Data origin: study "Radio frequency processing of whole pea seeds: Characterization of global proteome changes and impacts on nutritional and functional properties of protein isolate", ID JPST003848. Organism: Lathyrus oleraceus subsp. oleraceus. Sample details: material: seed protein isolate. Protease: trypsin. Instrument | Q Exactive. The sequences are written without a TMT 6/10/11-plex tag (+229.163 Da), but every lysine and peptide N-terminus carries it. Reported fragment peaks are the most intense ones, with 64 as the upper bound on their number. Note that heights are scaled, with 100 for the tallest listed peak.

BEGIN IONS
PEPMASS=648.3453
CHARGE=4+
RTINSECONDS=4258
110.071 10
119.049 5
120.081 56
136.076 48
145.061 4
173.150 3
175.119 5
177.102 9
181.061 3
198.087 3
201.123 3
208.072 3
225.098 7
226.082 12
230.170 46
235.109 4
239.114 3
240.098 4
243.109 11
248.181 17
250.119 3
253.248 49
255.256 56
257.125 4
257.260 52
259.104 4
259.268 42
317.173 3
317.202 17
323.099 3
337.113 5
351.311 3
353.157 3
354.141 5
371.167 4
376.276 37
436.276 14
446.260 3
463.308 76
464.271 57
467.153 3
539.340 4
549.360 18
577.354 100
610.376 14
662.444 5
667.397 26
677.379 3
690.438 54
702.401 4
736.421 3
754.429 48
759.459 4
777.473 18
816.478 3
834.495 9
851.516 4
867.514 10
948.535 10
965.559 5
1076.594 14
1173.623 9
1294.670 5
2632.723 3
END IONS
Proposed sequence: SFLLSGNQNQQNYLSGFSK
Est. probability: 99%
Could also be: none
Mods: only the fixed ones | Calculated monoisotopic mass: 2589.3593 Da | Error: -2.8 ppm | Bonds covered: 14 of 18 | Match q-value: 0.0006 | Specificity: one end was not made by the enzyme
Annotated peaks:
120.081	F immonium
136.076	Y immonium
145.061	internal SG
201.123	internal LS
230.170	whole tag
235.109	internal FS
243.109	internal NQ
257.125	internal QQ
259.104	internal SGN
317.202	b1
371.167	internal QNQ
376.276	y1
436.276	a2
446.260	b2-H2O
463.308	y2
464.271	b2
549.360	a3
577.354	b3
610.376	y3
662.444	a4
667.397	y4
690.438	b4
736.421	y5-H2O
754.429	y5
759.459	b5-H2O
777.473	b5
816.478	b6-H2O
834.495	b6
867.514	y6
948.535	b7
1076.594	b8